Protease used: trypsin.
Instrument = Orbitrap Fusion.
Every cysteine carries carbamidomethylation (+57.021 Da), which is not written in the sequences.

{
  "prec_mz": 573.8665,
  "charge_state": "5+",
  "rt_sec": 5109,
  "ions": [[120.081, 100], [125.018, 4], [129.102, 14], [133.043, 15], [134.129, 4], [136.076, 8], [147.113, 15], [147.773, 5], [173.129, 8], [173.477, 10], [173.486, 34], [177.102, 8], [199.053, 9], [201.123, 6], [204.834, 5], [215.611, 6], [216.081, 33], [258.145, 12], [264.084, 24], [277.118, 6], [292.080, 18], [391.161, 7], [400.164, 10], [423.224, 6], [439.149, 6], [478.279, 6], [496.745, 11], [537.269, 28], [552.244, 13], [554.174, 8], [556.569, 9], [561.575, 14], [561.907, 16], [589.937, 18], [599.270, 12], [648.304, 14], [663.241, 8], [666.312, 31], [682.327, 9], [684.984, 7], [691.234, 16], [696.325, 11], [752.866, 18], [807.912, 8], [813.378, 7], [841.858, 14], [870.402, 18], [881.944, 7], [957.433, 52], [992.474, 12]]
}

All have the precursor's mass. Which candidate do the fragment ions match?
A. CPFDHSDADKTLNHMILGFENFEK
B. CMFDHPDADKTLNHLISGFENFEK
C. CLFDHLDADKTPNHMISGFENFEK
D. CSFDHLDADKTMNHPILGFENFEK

B, peptide CMFDHPDADKTLNHLISGFENFEK. The b and y ion matches total 7 for A, 15 for B, 9 for C and 7 for D.

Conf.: secure
Peak labels: Imm-F 120.08 | y1-H2O 129.10 | a1 133.04 | y1 147.11 | int(IS-CO) 173.13 | int(IS) 201.12 | y2-H2O 258.15 | a2 264.08 | int(FE) 277.12 | b2 292.08 | int(FEN) 391.16 | int(FDH) 400.16 | y3 423.22 | b3 439.15 | int(LNHL) 478.28 | y4 537.27 | b4 554.17 | b14 3+ 561.58 | b14 3+ isotope 561.91 | b15 3+ 599.27 | y5-H2O 648.30 | a5 663.24 | y5 666.31 | b18 3+ 684.98 | b5 691.23 | y6 813.38 | b14 2+ 841.86 | y7 870.40 | y8 957.43